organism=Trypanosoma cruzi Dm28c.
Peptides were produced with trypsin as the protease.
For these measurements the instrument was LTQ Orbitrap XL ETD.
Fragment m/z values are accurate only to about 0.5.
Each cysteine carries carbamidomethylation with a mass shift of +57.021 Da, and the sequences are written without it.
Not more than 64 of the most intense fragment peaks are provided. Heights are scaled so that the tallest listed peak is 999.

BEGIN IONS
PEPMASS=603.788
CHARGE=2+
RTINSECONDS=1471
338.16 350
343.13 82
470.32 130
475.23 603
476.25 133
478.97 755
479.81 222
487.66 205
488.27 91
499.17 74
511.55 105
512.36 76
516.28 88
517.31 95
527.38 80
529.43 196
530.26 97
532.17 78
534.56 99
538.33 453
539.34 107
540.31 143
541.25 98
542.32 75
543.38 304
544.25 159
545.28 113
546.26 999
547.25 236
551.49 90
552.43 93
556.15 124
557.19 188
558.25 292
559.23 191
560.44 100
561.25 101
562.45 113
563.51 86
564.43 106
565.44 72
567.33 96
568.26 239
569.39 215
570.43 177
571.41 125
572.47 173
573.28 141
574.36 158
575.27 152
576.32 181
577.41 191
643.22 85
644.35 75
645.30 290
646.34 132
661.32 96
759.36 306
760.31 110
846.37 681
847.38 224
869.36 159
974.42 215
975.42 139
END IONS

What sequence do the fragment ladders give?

The precursor's neutral mass is 1205.561 Da, given m/z 603.788 and charge 2+.

Beginning at water plus a proton (19.018), read the y ions from the C-terminus:
y2 338.16: +319.14 = possibly R + Y (order not shown)
y3 475.23: +137.07 = H
y4 546.26: +71.03 = A
y5 645.30: +99.04 = V
y6 759.36: +114.06 = N
y7 846.37: +87.01 = S
y8 974.42: +128.05 = K/Q
MH+ exceeds the last y ion by 232.15, corresponding to possibly M + T (order not shown)

b series, N-terminal residue first, counted from a proton (1.007):
b? 661.32: +660.31 = an open gap
b? 869.36: +208.04 = possibly A + H (order not shown)
What remains between the final b ion and the whole peptide (MH+, less water)? 319.20 = possibly R + Y (order not shown)

Partial sequence: (232.15 Da)(K/Q)SNVAH(319.14 Da).

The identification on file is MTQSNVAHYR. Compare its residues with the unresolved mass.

- MT: calculated 232.088, observed 232.15
- YR: calculated 319.164, observed 319.14
Its calculated mass is 1205.561 Da, and the precursor gives 1205.561.

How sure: 99%
Marked peaks:
y4: 546.26
y7: 846.37
y3: 475.23
y9^2: 538.33
y2: 338.16
y6: 759.36
y5: 645.30
y4 13C: 547.25
y7 13C: 847.38
y8: 974.42
b8: 869.36
y8 13C: 975.42
y3 13C: 476.25
y5 13C: 646.34
y6 13C: 760.31
b6: 661.32
b6-H2O: 643.22
b3-H2O: 343.13